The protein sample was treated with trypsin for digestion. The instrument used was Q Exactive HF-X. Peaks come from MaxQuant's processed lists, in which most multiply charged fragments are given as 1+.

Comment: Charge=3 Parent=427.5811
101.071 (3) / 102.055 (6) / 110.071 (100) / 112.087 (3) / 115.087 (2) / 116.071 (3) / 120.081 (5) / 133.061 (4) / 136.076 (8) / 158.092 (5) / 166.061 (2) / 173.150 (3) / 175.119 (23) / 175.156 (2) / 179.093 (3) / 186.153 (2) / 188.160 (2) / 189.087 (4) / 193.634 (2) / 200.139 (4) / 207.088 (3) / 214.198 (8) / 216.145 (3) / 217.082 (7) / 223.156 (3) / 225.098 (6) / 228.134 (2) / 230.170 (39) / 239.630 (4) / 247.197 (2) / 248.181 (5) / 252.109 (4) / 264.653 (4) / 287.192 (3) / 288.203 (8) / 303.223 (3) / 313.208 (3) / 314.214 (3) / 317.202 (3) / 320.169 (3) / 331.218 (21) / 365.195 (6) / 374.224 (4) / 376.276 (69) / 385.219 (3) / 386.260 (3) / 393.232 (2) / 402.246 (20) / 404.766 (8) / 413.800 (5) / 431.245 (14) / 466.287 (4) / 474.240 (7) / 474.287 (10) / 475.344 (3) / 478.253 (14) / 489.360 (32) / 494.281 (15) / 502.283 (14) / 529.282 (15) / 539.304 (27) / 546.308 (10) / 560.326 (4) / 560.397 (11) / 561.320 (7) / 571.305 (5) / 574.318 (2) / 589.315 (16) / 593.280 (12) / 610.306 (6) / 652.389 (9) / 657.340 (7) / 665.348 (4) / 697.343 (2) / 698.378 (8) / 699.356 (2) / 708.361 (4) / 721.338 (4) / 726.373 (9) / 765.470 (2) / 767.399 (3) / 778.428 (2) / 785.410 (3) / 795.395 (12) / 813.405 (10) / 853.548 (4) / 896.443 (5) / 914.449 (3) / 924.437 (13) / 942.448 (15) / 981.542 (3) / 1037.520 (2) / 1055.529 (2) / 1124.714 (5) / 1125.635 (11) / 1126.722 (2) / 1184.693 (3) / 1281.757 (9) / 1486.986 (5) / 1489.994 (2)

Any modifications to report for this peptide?
The answer is yes: a TMT 6/10/11-plex tag on the N-terminus, oxidation on M2 and a TMT 6/10/11-plex tag on K7.

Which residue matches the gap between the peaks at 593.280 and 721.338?
The gap amounts to 128.058; the matching residue is glutamine (Q) at residue mass 128.059.

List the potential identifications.
(tmt)-TM(ox)DQALK(tmt)
Chance of being right: 99%

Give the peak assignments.
imm(Q) = 101.071; whole tag = 230.170; a1 = 303.223; b1 = 331.218; y1 = 376.276; y5++ = 402.246; b2 = 478.253; y2 = 489.360; b3-CH4SO = 529.282; y3 = 560.397; b3 = 593.280; b4-CH4SO = 657.340; b4 = 721.338

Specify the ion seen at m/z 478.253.
Ion b2 is the peak at m/z 478.253: the first 2 residues (TM), charge 1+.

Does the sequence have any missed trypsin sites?
No, none.